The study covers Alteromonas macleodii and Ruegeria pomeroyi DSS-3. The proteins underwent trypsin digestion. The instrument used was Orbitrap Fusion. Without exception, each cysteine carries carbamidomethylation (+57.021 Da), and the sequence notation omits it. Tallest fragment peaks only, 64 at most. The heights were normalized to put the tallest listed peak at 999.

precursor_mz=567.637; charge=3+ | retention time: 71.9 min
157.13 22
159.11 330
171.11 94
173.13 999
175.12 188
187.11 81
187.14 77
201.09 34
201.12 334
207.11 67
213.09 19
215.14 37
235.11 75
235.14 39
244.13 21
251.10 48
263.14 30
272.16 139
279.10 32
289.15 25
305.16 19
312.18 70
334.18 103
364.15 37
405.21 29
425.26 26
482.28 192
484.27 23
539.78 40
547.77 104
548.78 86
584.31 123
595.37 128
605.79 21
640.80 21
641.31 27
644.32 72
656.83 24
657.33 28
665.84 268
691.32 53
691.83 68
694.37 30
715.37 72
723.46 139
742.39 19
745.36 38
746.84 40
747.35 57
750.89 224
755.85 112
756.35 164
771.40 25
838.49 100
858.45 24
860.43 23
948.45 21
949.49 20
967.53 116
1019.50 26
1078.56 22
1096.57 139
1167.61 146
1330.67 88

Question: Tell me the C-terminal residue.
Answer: R, arginine.

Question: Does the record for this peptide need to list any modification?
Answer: None.

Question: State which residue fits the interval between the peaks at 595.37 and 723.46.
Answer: The two peaks differ by 128.09; this matches lysine (K), residue mass 128.09.

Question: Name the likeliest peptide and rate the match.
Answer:
1. TVAVYAEEDKLGLHR (99%)

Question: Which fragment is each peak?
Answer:
  175.12 y1
  312.18 y2
  425.26 y3
  482.28 y4
  595.37 y5
  723.46 y6
  838.49 y7
  967.53 y8
  484.27 y8++
  1096.57 y9
  1167.61 y10
  584.31 y10++
  1330.67 y11
  665.84 y11++
  715.37 y12++
  750.89 y13++
  201.12 b2
  272.16 b3
  1078.56 y9-H2O
  539.78 y9-H2O++
  656.83 y11-H2O++
  742.39 y13-NH3++
  173.13 a2
  171.11 VA internal
  201.09 AE internal
  207.11 YA-CO internal
  235.11 YA internal
  235.14 VY-CO internal
  244.13 DK internal
  263.14 VY internal
  334.18 AVY internal
  364.15 YAE internal
  405.21 AVYA internal
  657.33 y11-H2O++ isotope